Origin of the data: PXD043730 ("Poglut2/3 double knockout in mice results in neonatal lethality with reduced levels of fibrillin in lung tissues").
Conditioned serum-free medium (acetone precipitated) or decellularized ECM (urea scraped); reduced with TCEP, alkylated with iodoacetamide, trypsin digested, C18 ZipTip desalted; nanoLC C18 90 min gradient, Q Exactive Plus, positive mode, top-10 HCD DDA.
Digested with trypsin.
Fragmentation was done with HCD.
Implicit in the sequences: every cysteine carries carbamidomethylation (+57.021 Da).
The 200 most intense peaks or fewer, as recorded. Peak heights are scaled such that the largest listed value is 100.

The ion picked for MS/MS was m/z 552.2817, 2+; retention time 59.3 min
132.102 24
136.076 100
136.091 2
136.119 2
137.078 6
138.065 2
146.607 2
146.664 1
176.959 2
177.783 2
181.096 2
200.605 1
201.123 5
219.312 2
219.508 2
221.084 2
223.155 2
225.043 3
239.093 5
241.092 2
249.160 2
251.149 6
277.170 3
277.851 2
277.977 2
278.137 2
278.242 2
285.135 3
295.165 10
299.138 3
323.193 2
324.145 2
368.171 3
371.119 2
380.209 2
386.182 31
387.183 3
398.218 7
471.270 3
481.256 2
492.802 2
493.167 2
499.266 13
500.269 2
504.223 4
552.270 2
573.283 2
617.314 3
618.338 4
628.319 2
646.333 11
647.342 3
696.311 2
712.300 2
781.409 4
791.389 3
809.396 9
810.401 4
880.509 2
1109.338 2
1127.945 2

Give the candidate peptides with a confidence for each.
TFHIFYYL 0.99

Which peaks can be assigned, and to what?
132.102 → y1
136.076 → imm Y
137.078 → imm Y isotope
223.155 → int(HI-CO)
251.149 → int(HI)
285.135 → int(FH)
295.165 → y2
368.171 → b3-H2O
386.182 → b3
387.183 → b3 isotope
398.218 → int(FHI)
471.270 → a4
481.256 → b4-H2O
499.266 → b4
500.269 → b4 isotope
618.338 → a5
628.319 → b5-H2O
646.333 → b5
647.342 → b5 isotope
791.389 → b6-H2O
809.396 → b6
810.401 → b6 isotope